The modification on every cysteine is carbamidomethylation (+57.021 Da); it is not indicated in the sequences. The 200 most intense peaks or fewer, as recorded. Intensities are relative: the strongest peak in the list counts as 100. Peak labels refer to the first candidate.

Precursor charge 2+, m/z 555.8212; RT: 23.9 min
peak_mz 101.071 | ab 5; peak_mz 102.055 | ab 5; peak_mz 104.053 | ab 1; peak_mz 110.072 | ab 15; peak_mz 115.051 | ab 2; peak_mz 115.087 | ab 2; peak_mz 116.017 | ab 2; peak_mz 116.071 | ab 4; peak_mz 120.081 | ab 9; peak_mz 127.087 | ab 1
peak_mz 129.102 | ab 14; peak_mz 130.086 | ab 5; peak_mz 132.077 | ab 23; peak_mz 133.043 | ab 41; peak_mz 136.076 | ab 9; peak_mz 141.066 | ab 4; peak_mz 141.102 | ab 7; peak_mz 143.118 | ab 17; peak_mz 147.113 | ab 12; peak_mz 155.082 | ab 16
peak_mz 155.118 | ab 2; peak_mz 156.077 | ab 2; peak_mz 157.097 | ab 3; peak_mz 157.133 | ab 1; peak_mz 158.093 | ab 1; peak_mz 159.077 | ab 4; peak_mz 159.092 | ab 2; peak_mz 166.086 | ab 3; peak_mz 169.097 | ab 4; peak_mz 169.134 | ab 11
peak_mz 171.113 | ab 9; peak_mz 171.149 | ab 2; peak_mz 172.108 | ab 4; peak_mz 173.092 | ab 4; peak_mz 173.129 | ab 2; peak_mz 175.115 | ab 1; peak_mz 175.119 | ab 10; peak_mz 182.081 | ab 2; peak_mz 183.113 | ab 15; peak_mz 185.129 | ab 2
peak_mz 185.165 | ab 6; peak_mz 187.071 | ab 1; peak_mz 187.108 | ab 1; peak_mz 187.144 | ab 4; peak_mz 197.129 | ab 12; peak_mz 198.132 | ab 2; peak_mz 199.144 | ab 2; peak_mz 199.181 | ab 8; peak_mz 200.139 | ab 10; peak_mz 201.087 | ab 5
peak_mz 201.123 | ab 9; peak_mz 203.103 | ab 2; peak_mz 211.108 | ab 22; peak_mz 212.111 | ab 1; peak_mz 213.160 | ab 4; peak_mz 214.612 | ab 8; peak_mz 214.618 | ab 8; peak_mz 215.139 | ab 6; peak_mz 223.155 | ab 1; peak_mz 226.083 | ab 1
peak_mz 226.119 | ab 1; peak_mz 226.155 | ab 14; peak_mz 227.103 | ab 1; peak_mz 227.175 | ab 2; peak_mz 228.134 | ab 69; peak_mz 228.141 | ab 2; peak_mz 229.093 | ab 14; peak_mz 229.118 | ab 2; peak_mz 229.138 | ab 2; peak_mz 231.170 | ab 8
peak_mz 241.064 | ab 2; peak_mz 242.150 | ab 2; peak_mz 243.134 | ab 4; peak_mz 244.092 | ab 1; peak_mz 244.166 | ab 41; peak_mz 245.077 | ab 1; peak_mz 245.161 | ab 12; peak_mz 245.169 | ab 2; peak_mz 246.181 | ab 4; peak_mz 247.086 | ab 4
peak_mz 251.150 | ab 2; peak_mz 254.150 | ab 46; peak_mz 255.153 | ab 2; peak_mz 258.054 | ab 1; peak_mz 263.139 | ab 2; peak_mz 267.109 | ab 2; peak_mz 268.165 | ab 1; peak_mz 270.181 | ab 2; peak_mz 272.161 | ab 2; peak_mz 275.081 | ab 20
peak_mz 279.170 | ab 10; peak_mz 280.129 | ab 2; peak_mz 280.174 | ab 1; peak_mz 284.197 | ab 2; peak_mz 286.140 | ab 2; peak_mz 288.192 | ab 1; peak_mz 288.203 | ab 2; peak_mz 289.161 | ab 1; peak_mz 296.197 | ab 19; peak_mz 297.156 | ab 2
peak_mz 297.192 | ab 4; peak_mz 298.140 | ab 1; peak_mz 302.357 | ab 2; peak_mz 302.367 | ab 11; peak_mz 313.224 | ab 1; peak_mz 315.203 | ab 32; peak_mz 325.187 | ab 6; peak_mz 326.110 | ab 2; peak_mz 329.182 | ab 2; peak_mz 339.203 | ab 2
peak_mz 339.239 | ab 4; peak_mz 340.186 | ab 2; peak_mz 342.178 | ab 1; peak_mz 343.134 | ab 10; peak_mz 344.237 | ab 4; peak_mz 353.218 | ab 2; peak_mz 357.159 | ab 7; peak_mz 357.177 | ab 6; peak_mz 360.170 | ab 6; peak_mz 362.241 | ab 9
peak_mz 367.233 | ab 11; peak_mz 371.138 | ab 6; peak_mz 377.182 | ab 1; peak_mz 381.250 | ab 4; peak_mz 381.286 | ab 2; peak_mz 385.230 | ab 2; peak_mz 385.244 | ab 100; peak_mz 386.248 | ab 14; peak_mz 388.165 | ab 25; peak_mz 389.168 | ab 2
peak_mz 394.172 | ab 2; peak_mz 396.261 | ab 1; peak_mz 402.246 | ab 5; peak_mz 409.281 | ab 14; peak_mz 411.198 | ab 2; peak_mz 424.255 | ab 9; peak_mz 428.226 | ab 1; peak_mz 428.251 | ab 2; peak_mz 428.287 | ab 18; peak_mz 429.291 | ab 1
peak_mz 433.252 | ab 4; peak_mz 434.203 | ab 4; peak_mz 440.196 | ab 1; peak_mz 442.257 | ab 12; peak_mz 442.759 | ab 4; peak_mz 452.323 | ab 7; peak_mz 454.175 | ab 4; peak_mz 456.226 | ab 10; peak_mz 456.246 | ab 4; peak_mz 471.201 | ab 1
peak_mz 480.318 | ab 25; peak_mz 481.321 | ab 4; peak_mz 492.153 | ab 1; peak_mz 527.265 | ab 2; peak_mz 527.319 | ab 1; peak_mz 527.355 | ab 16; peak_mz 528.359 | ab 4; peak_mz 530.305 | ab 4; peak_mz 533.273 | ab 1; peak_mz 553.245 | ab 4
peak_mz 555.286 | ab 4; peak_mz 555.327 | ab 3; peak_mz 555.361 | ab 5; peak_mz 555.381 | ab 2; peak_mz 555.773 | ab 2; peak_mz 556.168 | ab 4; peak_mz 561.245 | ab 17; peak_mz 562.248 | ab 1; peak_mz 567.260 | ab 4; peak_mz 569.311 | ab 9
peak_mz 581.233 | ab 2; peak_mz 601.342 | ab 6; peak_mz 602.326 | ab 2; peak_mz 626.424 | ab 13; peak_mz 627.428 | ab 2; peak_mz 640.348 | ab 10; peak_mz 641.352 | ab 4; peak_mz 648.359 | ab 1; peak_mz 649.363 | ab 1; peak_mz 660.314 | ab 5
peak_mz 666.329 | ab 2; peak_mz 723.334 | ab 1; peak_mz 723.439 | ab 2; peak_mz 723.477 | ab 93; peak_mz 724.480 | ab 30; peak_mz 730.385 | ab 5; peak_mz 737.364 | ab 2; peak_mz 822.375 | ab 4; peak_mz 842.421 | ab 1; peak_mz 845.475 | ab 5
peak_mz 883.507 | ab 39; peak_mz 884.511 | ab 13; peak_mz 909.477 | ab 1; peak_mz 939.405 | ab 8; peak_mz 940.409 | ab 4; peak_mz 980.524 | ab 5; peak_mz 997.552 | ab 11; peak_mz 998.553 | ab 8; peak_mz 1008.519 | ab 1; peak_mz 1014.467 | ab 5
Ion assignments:
mz,ion
129.102,y1-H2O
130.086,y1-NH3
133.043,imm(C(cam))
147.113,y1
200.139,a2
211.108,b2-NH3
212.111,b2-NH3 M+1
226.155,y2-H2O
228.134,b2
244.166,y2
245.169,y2 M+1
284.197,VIA internal
296.197,PVV internal
297.192,y3-H2O
315.203,y3
357.159,CPV internal
360.170,a3
362.241,y7^2
371.138,b3-NH3
381.250,VIAP internal
388.165,b3
389.168,b3 M+1
409.281,PVVI internal
428.287,y4
429.291,y4 M+1
442.257,y8^2
442.759,y8^2 M+1
456.226,CPVV internal
471.201,NCPV internal
480.318,PVVIA internal
481.321,PVVIA internal M+1
527.355,y5
528.359,y5 M+1
567.260,b5-NH3
626.424,y6
627.428,y6 M+1
666.329,b6-NH3
723.477,y7
724.480,y7 M+1
883.507,y8
884.511,y8 M+1
980.524,y9-NH3
997.552,y9
998.553,y9 M+1
Likeliest peptide: INCPVVIAPK [99%]
Elemental formula: C50H87N13O13S
Monoisotopic mass: 1109.6267 Da
Backbone bonds with an ion: 9 of 9
Order not fixed by the main ion series: none

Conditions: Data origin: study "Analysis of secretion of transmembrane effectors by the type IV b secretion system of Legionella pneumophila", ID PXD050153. The sample is from Legionella pneumophila. Proteins were digested with trypsin. Tandem mass spectra were obtained on Q Exactive by means of HCD fragmentation.